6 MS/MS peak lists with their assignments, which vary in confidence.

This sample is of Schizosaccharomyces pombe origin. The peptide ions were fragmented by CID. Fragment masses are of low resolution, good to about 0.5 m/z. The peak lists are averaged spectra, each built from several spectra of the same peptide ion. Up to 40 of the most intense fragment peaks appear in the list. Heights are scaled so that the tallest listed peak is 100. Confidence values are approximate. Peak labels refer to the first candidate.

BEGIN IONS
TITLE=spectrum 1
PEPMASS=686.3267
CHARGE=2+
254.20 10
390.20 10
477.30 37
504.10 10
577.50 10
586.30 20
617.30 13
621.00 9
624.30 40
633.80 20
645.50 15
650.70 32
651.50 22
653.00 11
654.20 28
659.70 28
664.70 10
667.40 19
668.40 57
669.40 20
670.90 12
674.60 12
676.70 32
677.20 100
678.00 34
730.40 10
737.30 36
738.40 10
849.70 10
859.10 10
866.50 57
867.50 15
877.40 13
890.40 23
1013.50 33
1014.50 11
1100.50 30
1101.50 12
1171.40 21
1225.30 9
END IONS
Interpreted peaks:
mz,ion
390.20,y3
477.30,y4
624.30,y5
737.30,y6
866.50,y7
1013.50,y8
1100.50,y9
586.30,y10^2+
621.00,y11-H2O^2+
254.20,b3-H2O
617.30,b6-H2O
730.40,b7-H2O
877.40,b8-H2O
677.20,p-H2O^2+
738.40,y6 13C
867.50,y7 13C
1014.50,y8 13C
1101.50,y9 13C
Assignment: LSASFELM[Oxidation]SNEK 99%
Molecular formula: C58H94N14O22S

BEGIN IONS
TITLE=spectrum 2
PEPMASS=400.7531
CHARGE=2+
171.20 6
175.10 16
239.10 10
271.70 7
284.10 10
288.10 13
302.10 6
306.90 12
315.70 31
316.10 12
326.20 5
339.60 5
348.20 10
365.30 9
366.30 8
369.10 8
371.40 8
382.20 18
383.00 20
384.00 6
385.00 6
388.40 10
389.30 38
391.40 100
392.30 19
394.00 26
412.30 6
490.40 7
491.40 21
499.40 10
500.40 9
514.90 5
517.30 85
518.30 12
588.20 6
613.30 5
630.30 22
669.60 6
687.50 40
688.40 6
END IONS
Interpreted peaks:
mz,ion
175.10,y1
288.10,y2
389.30,y3
517.30,y4
630.30,y5
315.70,y5^2+
687.50,y6
171.20,b2
284.10,b3
412.30,b4
613.30,y5-NH3
391.40,p-H2O^2+
518.30,y4 13C
688.40,y6 13C
Assignment: LGIQTIR 50%; else IGLQTLR 50%
The sequence fits with Ile and with Leu.

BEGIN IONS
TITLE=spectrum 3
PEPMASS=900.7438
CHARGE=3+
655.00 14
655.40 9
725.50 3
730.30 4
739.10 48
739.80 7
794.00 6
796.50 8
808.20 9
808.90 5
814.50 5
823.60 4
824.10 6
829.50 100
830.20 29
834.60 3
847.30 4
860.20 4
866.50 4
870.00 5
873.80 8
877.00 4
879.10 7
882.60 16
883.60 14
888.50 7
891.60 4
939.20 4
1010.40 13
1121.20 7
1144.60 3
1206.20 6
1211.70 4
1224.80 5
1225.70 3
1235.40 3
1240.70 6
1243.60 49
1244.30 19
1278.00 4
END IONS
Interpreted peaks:
mz,ion
655.00,y11^2+
739.10,y13^2+
1243.60,y22^2+
829.50,y22^3+
824.10,b7
1010.40,b9
794.00,b15^2+
Assignment: ITPSM[Oxidation]YDSVVDPAPPM[Oxidation]PDHEQDVK 90%
Molecular formula: C116H178N28O42S2

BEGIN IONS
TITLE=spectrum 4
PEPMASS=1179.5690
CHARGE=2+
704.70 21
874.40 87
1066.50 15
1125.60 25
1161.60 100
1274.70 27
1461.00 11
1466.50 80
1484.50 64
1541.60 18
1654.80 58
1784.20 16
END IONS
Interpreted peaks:
mz,ion
874.40,y8
1161.60,y11
1274.70,y12
1461.00,y14
1484.50,b15
1541.60,b16
1654.80,b17
1784.20,b18
1066.50,b11-H2O
Assignment: Q[Gln->pyro-Glu]SPSASDIESVLSTVGIEAEAER 90%
Molecular formula: C98H160N26O41

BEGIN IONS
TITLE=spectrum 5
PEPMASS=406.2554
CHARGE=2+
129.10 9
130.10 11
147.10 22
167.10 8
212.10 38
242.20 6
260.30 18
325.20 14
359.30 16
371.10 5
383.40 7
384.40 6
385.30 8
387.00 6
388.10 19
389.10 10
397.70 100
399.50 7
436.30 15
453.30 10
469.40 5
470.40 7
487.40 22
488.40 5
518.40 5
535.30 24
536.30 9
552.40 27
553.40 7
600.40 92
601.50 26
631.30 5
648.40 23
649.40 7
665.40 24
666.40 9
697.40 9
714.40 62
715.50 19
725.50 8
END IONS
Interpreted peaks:
mz,ion
147.10,y1
260.30,y2
359.30,y3
487.40,y4
600.40,y5
714.40,y6
212.10,b2
325.20,b3
453.30,b4
552.40,b5
665.40,b6
129.10,y1-H2O
130.10,y1-NH3
242.20,y2-H2O
469.40,y4-H2O
470.40,y4-NH3
697.40,y6-NH3
436.30,b4-NH3
535.30,b5-NH3
648.40,b6-NH3
397.70,p-H2O^2+
488.40,y4 13C
536.30,b5-NH3 13C
553.40,b5 13C
601.50,y5 13C
649.40,b6-NH3 13C
666.40,b6 13C
715.50,y6 13C
Assignment: PNLQVIK 99%
Molecular formula: C37H66N10O10

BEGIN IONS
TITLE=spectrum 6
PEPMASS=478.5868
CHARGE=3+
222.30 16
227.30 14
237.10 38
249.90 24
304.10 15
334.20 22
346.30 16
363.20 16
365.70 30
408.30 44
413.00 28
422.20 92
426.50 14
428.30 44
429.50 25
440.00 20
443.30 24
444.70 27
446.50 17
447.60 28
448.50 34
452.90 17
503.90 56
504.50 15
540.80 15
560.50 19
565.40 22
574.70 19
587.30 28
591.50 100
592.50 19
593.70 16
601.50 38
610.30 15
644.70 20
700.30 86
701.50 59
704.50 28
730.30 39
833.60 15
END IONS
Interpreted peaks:
mz,ion
428.30,y4
591.50,y5
704.50,y6
833.60,y7
304.10,b2
237.10,b4^2+
601.50,b5
730.30,b6
365.70,b6^2+
422.20,b7^2+
503.90,b8^2+
644.70,b11^2+
592.50,y5 13C
Assignment: RM[Oxidation]PAEELYPLAK 99%
Molecular formula: C64H104N16O19S